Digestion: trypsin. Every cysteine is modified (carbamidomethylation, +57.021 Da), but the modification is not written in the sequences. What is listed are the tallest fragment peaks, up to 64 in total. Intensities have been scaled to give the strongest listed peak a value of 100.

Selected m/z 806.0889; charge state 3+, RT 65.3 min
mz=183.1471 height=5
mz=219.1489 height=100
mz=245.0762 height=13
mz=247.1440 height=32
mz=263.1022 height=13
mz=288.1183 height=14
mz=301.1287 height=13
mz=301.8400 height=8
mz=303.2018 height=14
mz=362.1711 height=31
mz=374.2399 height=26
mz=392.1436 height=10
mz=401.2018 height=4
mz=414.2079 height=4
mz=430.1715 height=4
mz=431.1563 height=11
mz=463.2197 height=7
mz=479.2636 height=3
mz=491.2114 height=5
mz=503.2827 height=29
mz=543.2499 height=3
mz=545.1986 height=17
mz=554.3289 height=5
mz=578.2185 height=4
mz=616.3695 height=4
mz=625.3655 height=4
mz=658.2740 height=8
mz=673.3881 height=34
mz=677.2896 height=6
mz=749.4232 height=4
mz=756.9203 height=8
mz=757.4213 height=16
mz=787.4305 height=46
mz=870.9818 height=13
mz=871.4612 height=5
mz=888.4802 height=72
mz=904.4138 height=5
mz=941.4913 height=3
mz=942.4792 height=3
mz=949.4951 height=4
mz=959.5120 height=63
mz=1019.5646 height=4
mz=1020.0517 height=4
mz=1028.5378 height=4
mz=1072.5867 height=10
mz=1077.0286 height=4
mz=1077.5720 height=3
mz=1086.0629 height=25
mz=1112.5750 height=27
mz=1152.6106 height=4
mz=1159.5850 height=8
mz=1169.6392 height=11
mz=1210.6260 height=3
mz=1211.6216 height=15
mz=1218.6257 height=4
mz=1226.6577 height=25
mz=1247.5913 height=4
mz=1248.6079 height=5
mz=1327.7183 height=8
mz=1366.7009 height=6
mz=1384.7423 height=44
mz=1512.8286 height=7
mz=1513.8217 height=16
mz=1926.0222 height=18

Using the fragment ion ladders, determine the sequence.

A precursor at m/z 806.0889 with charge 3+ means a neutral mass of 2415.245 Da.

y-ion series, C-terminus onward, starting at 19.018 (water plus a proton):
y? 303.2018: +284.1840 = a mass that would fit K + R
y? 374.2399: +71.0381 = A
y? 503.2827: +129.0428 = E
y? 616.3695: +113.0868 = L/I
y? 673.3881: +57.0186 = G
y? 787.4305: +114.0424 = N
y? 888.4802: +101.0497 = T
y? 959.5120: +71.0318 = A
y? 1072.5867: +113.0747 = L/I
y? 1169.6392: +97.0525 = P
y? 1226.6577: +57.0185 = G
y? 1327.7183: +101.0606 = T
y? 1384.7423: +57.0240 = G
y? 1512.8286: +128.0863 = K
y? 1926.0222: +413.1936 = a gap that this step does not resolve
MH+ - last y ion: 490.23 = a gap that this step does not resolve

From a start of one proton (1.007), the b ions read from the N-terminal end:
b2 247.1440: +246.1367 = a mass that would fit F + V
b3 362.1711: +115.0271 = D
b4 491.2114: +129.0403 = E
b5 677.2896: +186.0782 = W
b7 904.4138: +227.1242 = a mass that would fit A + R, or L/I + N, or Q + V
b? 1247.5913: +343.1775 = a gap that this step does not resolve

Together the steps give <gap 246.1367>DEW<gap 227.1242>KGTGPLATNGLEA<gap 284.1840>, with each open stretch written as its mass. Read L as L or I.

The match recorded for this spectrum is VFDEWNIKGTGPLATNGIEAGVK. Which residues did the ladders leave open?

246.1367: VF, 246.137 by calculation
227.1242: NI, 227.127 by calculation
284.1840: GVK, 284.185 by calculation
Its calculated mass is 2415.243 Da, and the precursor gives 2415.245.

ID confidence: secure
Annotated peaks: 219.15 is a2 | 245.08 is int DE | 247.14 is b2 | 263.10 is int FD | 301.13 is int WN | 303.20 is y3 | 362.17 is b3 | 374.24 is y4 | 392.14 is int FDE | 430.17 is int EWN | 431.16 is int DEW | 463.22 is a4 | 491.21 is b4 | 503.28 is y5 | 545.20 is int DEWN | 578.22 is int FDEW | 616.37 is y6 | 673.39 is y7 | 677.29 is b5 | 756.92 is y16++ | 787.43 is y8 | 871.46 is y9-NH3 | 888.48 is y9 | 904.41 is b7 | 941.49 is y10-H2O | 942.48 is y10-NH3 | 959.51 is y10 | 1072.59 is y11 | 1077.03 is b21-H2O++ | 1152.61 is y12-NH3 | 1169.64 is y12 | 1226.66 is y13 | 1247.59 is b11 | 1327.72 is y14 | 1384.74 is y15 | 1512.83 is y16 | 1926.02 is y19